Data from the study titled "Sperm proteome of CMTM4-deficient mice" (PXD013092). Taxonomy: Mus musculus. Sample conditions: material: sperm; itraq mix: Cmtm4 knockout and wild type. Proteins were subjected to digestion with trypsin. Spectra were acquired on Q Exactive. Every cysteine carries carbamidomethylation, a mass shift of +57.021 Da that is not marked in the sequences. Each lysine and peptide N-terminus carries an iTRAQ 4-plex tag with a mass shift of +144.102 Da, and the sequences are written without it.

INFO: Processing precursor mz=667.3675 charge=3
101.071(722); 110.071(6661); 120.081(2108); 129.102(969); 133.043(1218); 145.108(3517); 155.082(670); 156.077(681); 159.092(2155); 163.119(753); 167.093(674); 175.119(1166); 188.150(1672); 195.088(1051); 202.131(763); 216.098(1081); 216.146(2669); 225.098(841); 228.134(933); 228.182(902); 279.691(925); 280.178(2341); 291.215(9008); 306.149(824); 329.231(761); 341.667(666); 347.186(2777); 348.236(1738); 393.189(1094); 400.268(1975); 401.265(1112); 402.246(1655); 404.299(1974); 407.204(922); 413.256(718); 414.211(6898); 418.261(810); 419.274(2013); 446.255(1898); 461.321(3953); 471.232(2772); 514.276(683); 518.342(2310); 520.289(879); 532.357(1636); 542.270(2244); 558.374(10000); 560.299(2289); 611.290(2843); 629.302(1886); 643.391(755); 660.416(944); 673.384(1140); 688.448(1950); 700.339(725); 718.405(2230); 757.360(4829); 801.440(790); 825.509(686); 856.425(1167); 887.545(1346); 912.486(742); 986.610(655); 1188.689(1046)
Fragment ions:
110.071: H immonium
133.043: C(cam) immonium
145.108: intact tag
188.150: a1
216.098: int. GGT
216.146: b1
228.134: int. LGG
291.215: y1
329.231: b2
348.236: y2
400.268: b3
413.256: y7++
461.321: y3
518.342: y4
688.448: y6
825.509: y7
Call: ALALGGTCTGEHGIGLGK - confident, 99%
PTMs: only the fixed ones | Chemical formula: C80[13C]6H146N24[15N]2O26S | Intensity explained: 34% | Taxon: Mus musculus | Precursor neutral mass: 1999.081 Da